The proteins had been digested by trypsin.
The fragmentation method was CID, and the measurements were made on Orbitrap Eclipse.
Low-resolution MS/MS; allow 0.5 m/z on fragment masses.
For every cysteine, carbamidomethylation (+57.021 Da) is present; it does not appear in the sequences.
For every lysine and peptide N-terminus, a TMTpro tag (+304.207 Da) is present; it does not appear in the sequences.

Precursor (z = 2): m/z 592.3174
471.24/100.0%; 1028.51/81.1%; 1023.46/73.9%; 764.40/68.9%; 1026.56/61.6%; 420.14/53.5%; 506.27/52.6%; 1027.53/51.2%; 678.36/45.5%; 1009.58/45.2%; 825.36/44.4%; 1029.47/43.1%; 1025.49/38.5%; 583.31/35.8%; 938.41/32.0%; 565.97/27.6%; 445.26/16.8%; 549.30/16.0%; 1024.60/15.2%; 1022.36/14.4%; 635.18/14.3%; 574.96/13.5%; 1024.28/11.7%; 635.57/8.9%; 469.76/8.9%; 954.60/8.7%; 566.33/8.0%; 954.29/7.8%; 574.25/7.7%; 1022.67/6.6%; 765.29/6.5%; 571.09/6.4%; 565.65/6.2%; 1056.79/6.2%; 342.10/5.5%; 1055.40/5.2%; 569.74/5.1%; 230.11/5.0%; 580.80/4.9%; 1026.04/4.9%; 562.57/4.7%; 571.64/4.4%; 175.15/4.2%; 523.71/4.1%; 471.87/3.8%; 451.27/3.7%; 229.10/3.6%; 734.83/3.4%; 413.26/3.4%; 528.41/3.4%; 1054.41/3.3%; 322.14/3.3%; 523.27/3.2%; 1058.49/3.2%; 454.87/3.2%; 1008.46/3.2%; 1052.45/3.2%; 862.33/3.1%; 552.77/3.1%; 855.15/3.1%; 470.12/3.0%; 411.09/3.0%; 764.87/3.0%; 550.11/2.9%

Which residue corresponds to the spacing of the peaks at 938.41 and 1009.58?
The gap comes to 71.17. The residue that fits is alanine (A), residue mass 71.04.

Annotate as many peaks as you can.
764.40 [y6], 420.14 [b1], 506.27 [y4], 678.36 [b3], 1009.58 [b6], 825.36 [b4], 583.31 [precursor-H2O++], 938.41 [b5], 549.30 [b2], 635.18 [y5], 342.10 [y3-NH3], 175.15 [y1], 229.10 [y2-NH3], 550.11 [b2 13C]

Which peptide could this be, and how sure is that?
DEEFLAR
Probability: 0.99
Alternative assignments: none

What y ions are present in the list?
y1, y4, y5 and y6.